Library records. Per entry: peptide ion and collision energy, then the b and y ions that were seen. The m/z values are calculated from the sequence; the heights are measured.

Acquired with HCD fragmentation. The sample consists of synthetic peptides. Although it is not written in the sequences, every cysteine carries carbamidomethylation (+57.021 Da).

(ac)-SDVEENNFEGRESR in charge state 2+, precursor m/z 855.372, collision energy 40
[175.119, 48] [y1]
[245.077, 13] [b2]
[262.151, 100] [y2]
[344.145, 81] [b3]
[391.194, 21] [y3]
[440.717, 8] [y7^2]
[473.188, 21] [b4]
[497.739, 7] [y8^2]
[554.760, 23] [y9^2]
[602.230, 4] [b5]
[604.316, 14] [y5]
[619.281, 19] [y10^2]
[683.803, 3] [y11^2]
[733.337, 29] [y12^2]
[880.427, 2] [y7]
[994.470, 2] [y8]
[1108.513, 2] [y9]
[1319.550, 2] [b11]
[1448.592, 2] [b12]

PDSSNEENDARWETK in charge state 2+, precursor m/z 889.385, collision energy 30
[147.113, 11] [y1]
[213.087, 37] [b2]
[248.160, 42] [y2]
[300.119, 21] [b3]
[377.203, 5] [y3]
[387.151, 5] [b4]
[501.194, 11] [b5]
[563.282, 16] [y4]
[630.237, 16] [b6]
[719.383, 11] [y5]
[739.829, 11] [y12^2]
[759.279, 11] [b7]
[765.808, 26] [b13^2]
[783.345, 100] [y13^2]
[790.421, 58] [y6]
[816.332, 16] [b14^2]
[840.858, 26] [y14^2]
[905.448, 16] [y7]
[988.349, 21] [b9]
[1019.490, 32] [y8]
[1148.533, 32] [y9]
[1215.487, 16] [b11]
[1277.576, 21] [y10]
[1391.619, 21] [y11]
[1478.651, 11] [y12]
[1530.609, 21] [b13]
[1565.683, 11] [y13]

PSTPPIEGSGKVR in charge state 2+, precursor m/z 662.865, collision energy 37
[175.119, 8] [y1]
[185.092, 9] [b2]
[286.140, 3] [b3]
[423.246, 2] [y8^2]
[471.772, 29] [y9^2]
[520.298, 100] [y10^2]
[546.336, 2] [y5]
[570.822, 2] [y11^2]
[603.357, 22] [y6]
[732.400, 25] [y7]
[845.484, 17] [y8]
[942.537, 56] [y9]
[1039.589, 45] [y10]
[1140.637, 4] [y11]
[1227.669, 6] [y12]

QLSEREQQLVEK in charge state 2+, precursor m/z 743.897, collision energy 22
[147.113, 4] [y1]
[276.155, 10] [y2]
[375.224, 3] [y3]
[488.308, 1] [y4]
[500.246, 2] [b8^2]
[556.788, 5] [b9^2]
[606.323, 5] [b10^2]
[623.325, 2] [y10^2]
[670.844, 8] [b11^2]
[679.867, 2] [y11^2]
[743.368, 100] [b6]
[1112.569, 3] [b9]
[1211.638, 9] [b10]
[1340.680, 5] [b11]

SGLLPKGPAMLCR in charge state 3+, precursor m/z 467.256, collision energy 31
[145.061, 12] [b2]
[175.119, 9] [y1]
[258.145, 35] [b3]
[335.150, 7] [y2]
[371.229, 2] [b4]
[374.186, 4] [y6^2]
[402.696, 1] [y7^2]
[448.234, 17] [y3]
[466.744, 32] [y8^2]
[515.270, 100] [y9^2]
[571.812, 32] [y10^2]
[579.274, 14] [y4]
[628.354, 4] [y11^2]
[650.311, 8] [y5]
[653.398, 4] [b7]
[656.865, 8] [y12^2]
[747.364, 16] [y6]
[804.385, 62] [y7]
[821.488, 3] [b9]
[932.480, 7] [y8]
[1029.533, 7] [y9]

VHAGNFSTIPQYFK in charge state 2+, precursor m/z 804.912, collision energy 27
[147.113, 12] [y1]
[237.135, 79] [b2]
[294.181, 15] [y2]
[308.172, 32] [b3]
[457.245, 10] [y3]
[479.236, 8] [b5]
[626.305, 12] [b6]
[682.356, 100] [y5]
[755.378, 70] [y13^2]
[795.440, 11] [y6]
[927.468, 37] [b9]
[983.520, 13] [y8]
[1130.588, 9] [y9]
[1152.580, 7] [b11]
[1301.652, 34] [y11]
[1372.690, 75] [y12]
[1462.711, 7] [b13]

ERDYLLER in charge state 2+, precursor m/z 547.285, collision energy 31
[175.119, 77] [y1]
[286.151, 12] [b2]
[304.162, 25] [y2]
[401.178, 21] [b3]
[417.246, 21] [y3]
[482.764, 100] [y7^2]
[530.330, 18] [y4]
[564.241, 7] [b4]
[677.325, 18] [b5]
[693.393, 27] [y5]
[790.409, 25] [b6]
[808.420, 27] [y6]
[919.452, 31] [b7]

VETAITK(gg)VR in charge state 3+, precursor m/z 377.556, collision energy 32
[175.119, 20] [y1]
[229.118, 24] [b2]
[274.187, 33] [y2]
[309.190, 4] [y4^2]
[330.166, 9] [b3]
[365.732, 2] [y5^2]
[401.203, 5] [b4]
[516.325, 36] [y3]
[617.373, 100] [y4]
[730.457, 38] [y5]
[801.494, 17] [y6]

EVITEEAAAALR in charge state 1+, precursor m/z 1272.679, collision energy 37
[175.119, 100] [y1]
[229.118, 60] [b2]
[288.203, 15] [y2]
[342.202, 31] [b3]
[359.240, 9] [y3]
[443.250, 16] [b4]
[501.314, 18] [y5]
[572.352, 56] [y6]
[701.394, 32] [y7]
[772.372, 16] [b7]

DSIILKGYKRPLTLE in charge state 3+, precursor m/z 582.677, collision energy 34
[148.060, 100] [y1]
[203.066, 27] [b2]
[261.145, 26] [y2]
[316.150, 30] [b3]
[362.192, 2] [y3]
[429.234, 26] [b4]
[538.809, 6] [y9^2]
[542.318, 4] [b5]
[587.851, 5] [b10^2]
[602.856, 34] [y10^2]
[659.398, 51] [y11^2]
[692.919, 8] [b12^2]
[715.940, 90] [y12^2]
[727.435, 3] [b7]
[728.430, 10] [y6]
[743.443, 36] [b13^2]
[772.482, 44] [y13^2]
[799.985, 27] [b14^2]
[815.998, 3] [y14^2]
[856.525, 7] [y7]
[1019.588, 3] [y8]
[1076.610, 27] [y9]
[1204.705, 8] [y10]

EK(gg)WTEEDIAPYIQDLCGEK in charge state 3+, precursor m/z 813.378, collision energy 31
[147.113, 8] [y1]
[333.177, 9] [y3]
[372.188, 11] [b2]
[459.204, 2] [b6^2]
[493.208, 16] [y4]
[516.717, 10] [b7^2]
[558.267, 10] [b3]
[606.292, 18] [y5]
[611.792, 100] [y10^2]
[647.311, 15] [y11^2]
[659.315, 3] [b4]
[721.319, 26] [y6]
[788.357, 7] [b5]
[849.377, 48] [y7]
[890.409, 4] [y15^2]
[917.400, 4] [b6]
[962.461, 44] [y8]
[1032.427, 59] [b7]
[1125.525, 26] [y9]
[1145.511, 13] [b8]
[1146.510, 5] [b18^2]
[1216.548, 19] [b9]
[1222.577, 98] [y10]
[1293.614, 9] [y11]